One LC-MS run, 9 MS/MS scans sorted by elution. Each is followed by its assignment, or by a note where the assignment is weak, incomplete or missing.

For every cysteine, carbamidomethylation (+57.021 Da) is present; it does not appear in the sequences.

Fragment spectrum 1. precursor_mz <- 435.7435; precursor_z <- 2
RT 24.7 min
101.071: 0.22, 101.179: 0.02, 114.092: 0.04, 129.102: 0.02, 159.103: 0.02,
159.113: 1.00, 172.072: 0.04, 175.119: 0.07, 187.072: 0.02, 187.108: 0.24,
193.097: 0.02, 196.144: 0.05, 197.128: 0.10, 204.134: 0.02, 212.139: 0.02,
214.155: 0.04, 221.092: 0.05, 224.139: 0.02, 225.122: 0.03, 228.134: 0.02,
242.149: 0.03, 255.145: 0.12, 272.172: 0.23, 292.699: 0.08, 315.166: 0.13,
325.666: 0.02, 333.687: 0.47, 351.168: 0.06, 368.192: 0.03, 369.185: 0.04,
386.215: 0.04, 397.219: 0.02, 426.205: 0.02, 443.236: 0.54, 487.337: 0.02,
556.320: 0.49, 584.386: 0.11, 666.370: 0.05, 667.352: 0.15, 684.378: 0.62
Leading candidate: SVQIGNPR - very high
Assigned peaks: 101.07: imm(Q), 159.11: a2+, 172.07: GN internal, 175.12: y1+, 187.11: b2+, 214.16: QI-CO internal, 228.13: VQ internal, 242.15: QI internal, 255.15: y2-NH3+, 272.17: y2+, 315.17: b3+, 369.19: y3-NH3+, 386.22: y3+, 426.21: y4-NH3+, 443.24: y4+, 556.32: y5+, 667.35: y6-NH3+, 684.38: y6+

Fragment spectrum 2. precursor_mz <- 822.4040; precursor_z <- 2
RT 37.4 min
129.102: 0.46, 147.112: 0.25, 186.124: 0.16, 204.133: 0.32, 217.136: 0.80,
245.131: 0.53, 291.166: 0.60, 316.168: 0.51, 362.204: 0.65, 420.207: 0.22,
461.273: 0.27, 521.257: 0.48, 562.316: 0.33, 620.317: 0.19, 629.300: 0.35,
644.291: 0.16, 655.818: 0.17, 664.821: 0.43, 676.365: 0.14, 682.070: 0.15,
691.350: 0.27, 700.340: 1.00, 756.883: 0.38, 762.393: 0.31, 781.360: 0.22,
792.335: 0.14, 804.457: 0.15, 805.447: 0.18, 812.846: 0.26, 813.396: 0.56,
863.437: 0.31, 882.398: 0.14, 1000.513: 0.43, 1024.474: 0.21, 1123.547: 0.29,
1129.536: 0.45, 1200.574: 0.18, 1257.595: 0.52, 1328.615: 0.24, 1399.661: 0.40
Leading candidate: MLAAGAEHTAAVTESGK - very high
Assigned peaks: 129.10: y1-H2O+, 147.11: y1+, 186.12: y2-H2O+, 204.13: y2+, 217.14: a2+, 245.13: b2+, 291.17: y3+, 316.17: b3+, 420.21: y4+, 521.26: y5+, 620.32: y6+, 629.30: y13++, 644.29: b7+, 655.82: y14-H2O++, 664.82: y14++, 691.35: y7+, 700.34: y15++, 756.88: y16++, 762.39: y8+, 781.36: b8+, 813.40: parent-H2O++, 863.44: y9+, 882.40: b9+, 1000.51: y10+, 1024.47: b11+, 1123.55: b12+, 1129.54: y11+, 1200.57: y12+, 1257.60: y13+, 1328.62: y14+, 1399.66: y15+

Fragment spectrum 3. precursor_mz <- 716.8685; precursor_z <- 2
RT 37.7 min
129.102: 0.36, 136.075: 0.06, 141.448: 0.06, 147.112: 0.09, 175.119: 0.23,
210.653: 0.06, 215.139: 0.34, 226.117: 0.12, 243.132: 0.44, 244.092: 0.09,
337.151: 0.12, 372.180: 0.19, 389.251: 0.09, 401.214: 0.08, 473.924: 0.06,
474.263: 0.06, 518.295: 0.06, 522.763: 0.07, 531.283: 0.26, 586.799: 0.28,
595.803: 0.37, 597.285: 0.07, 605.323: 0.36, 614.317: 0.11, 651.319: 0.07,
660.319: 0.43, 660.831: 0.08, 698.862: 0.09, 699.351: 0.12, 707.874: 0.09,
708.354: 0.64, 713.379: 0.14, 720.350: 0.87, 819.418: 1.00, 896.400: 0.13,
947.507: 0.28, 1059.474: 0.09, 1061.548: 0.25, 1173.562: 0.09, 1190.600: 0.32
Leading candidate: LEENKVDSELTR - very high
Assigned peaks: 175.12: y1+, 215.14: a2+, 243.13: b2+, 244.09: EN internal, 372.18: b3+, 389.25: y3+, 401.21: y7-H2O++, 474.26: y8++, 518.30: y4+, 522.76: y9-NH3++, 531.28: y9++, 586.80: y10-H2O++, 595.80: y10++, 597.29: b5-NH3+, 605.32: y5+, 614.32: b5+, 651.32: y11-H2O++, 660.32: y11++, 707.87: parent-H2O++, 708.35: parent-NH3++, 713.38: b6+, 720.35: y6+, 819.42: y7+, 947.51: y8+, 1061.55: y9+, 1173.56: y10-NH3+, 1190.60: y10+

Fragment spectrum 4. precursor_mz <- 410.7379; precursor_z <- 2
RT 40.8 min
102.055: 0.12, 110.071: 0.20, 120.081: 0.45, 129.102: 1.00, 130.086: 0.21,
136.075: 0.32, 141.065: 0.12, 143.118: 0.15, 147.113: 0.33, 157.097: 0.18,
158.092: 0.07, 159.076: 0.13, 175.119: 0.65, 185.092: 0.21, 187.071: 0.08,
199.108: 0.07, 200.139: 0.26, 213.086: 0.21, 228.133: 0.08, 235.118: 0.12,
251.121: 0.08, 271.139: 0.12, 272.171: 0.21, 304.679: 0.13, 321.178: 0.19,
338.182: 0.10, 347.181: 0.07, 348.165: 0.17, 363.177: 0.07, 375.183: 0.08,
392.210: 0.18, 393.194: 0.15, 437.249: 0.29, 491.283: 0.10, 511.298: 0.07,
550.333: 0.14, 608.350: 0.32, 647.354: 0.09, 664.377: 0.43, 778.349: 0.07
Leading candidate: GVNIVYR - very high
Assigned peaks: 129.10: a2+, 136.08: imm(Y), 157.10: b2+, 158.09: y1-NH3+, 175.12: y1+, 200.14: NI-CO internal, 228.13: NI internal, 271.14: b3+, 338.18: y2+, 437.25: y3+, 550.33: y4+, 647.35: y5-NH3+, 664.38: y5+

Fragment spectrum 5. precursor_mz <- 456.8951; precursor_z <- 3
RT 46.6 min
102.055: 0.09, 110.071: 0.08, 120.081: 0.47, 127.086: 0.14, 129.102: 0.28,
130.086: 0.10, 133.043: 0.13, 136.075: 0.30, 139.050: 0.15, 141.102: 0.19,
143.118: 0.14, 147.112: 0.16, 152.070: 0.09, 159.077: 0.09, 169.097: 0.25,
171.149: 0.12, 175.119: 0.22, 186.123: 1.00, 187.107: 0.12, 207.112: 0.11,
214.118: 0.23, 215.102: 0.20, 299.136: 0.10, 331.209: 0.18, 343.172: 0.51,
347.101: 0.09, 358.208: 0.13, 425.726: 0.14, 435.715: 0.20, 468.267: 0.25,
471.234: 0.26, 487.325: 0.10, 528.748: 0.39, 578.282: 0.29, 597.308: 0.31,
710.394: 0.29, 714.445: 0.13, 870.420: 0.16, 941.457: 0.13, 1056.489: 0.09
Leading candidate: NVVDACIEHGVR - very high
Assigned peaks: 102.06: imm(E), 110.07: imm(H), 133.04: imm(C(cam)), 175.12: y1+, 186.12: a2+, 187.11: VD-CO internal, 214.12: b2+, 215.10: VD internal, 331.21: y3+, 347.10: DAC internal, 435.72: y7++, 468.27: y4+, 471.23: y8++, 528.75: y9++, 578.28: y10++, 597.31: y5+, 710.39: y6+, 870.42: y7+, 941.46: y8+, 1056.49: y9+

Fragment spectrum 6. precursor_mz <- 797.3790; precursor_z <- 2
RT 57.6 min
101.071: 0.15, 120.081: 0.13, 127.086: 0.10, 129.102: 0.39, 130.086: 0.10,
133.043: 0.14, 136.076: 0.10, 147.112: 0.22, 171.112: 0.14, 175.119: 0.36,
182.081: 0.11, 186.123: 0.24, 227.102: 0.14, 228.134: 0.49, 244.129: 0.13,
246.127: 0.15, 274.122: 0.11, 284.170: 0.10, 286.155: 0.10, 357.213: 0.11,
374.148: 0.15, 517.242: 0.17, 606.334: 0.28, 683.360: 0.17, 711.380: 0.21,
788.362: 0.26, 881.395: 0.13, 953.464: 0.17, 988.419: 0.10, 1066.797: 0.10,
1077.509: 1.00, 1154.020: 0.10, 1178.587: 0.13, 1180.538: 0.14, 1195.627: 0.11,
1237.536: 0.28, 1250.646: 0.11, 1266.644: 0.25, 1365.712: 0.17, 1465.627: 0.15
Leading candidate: KDLCPVCDGAGFVR - high
Assigned peaks: 120.08: imm(F), 133.04: imm(C(cam)), 175.12: y1+, 227.10: b2-NH3+, 244.13: b2+, 246.13: LC-CO internal, 274.12: LC internal, 357.21: b3+, 517.24: b4+, 606.33: y6+, 788.36: parent-H2O++, 881.40: y8+, 988.42: b8+, 1077.51: y10+, 1237.54: y11+

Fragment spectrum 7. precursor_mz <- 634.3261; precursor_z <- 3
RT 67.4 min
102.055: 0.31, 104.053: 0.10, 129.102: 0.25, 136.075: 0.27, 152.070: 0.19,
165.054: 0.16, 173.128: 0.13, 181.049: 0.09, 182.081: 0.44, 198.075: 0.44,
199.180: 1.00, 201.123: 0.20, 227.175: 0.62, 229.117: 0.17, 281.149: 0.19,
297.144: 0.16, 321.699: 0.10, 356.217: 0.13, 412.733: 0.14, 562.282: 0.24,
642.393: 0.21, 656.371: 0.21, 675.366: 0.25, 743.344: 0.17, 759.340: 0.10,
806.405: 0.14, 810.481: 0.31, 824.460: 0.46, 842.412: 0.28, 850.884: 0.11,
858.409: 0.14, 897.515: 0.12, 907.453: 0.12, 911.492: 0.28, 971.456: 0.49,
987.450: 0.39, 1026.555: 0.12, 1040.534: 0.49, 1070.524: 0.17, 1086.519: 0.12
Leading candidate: KVTVYNSTTTMIADAASK - low
Assigned peaks: 104.05: imm(M), 129.10: y1-H2O+, 136.08: imm(Y), 562.28: y6+, 675.37: y7+, 806.41: y8+, 907.45: y9+

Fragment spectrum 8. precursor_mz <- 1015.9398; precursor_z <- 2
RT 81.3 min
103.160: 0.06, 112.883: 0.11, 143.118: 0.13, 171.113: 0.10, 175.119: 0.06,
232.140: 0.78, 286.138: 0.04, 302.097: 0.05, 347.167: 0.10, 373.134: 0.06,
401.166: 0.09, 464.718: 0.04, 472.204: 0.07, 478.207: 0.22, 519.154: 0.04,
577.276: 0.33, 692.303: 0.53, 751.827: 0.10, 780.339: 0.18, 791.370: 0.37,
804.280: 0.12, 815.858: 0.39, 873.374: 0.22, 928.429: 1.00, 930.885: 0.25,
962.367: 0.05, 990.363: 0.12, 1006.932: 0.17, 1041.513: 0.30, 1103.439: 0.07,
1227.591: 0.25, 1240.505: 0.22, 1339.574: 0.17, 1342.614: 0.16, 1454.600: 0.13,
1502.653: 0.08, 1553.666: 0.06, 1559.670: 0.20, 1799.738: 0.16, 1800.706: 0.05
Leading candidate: AVDDAGCDWIHVDVMDGR - very high
Assigned peaks: 143.12: a2+, 171.11: b2+, 175.12: y1+, 232.14: y2+, 286.14: b3+, 302.10: DDA internal, 347.17: y3+, 401.17: b4+, 472.20: b5+, 478.21: y4+, 577.28: y5+, 692.30: y6+, 751.83: y12++, 780.34: y13++, 791.37: y7+, 804.28: b8+, 815.86: y14++, 873.37: y15++, 928.43: y8+, 930.89: y16++, 962.37: a9+, 990.36: b9+, 1006.93: parent-H2O++, 1041.51: y9+, 1103.44: b10+, 1227.59: y10+, 1240.51: b11+, 1339.57: b12+, 1342.61: y11+, 1454.60: b13+, 1502.65: y12+, 1553.67: b14+, 1559.67: y13+, 1799.74: b16+

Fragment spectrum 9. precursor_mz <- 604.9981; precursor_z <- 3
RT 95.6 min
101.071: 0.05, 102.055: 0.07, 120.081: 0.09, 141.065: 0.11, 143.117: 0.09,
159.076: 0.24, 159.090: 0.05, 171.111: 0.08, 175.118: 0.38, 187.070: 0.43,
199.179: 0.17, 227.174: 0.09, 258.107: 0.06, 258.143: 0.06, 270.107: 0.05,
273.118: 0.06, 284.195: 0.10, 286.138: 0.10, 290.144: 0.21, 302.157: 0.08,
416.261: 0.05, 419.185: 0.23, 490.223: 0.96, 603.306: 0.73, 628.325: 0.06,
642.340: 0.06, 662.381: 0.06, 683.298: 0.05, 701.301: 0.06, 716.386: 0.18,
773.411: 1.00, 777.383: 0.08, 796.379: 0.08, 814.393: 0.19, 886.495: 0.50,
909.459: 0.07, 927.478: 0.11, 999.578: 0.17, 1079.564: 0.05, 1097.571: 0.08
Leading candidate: GEVGTEQLLLGLIAEDR - very high
Assigned peaks: 101.07: imm(Q), 102.06: imm(E), 143.12: LG-CO internal, 159.08: a2+, 171.11: LG internal, 175.12: y1+, 187.07: b2+, 199.18: LL-CO internal, 227.17: LL internal, 258.11: EQ internal, 258.14: a3+, 273.12: y2-NH3+, 284.20: LLG internal, 286.14: b3+, 290.14: y2+, 302.16: y5++, 419.19: y3+, 490.22: y4+, 603.31: y5+, 683.30: b7-H2O+, 701.30: b7+, 716.39: y6+, 773.41: y7+, 796.38: b8-H2O+, 814.39: b8+, 886.50: y8+, 909.46: b9-H2O+, 927.48: b9+, 999.58: y9+, 1079.56: b11-H2O+, 1097.57: b11+

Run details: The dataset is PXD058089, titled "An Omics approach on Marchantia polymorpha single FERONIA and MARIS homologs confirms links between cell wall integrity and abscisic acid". The sample was obtained from Marchantia polymorpha. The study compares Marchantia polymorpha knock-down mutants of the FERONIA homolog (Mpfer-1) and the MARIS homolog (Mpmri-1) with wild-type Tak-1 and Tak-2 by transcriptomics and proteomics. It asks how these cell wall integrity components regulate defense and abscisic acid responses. Recorded for this sample: run type: fraction series; material: thallus with rhizoids; pooled conditions: Tak-1, Tak-2, Mpfer-1, Mpmri-1; extract: strong cation exchange fractionation; fraction: SCX fraction 7. Protease for the digest: trypsin. Peptides were fragmented with HCD and the spectra were recorded on Q Exactive Plus.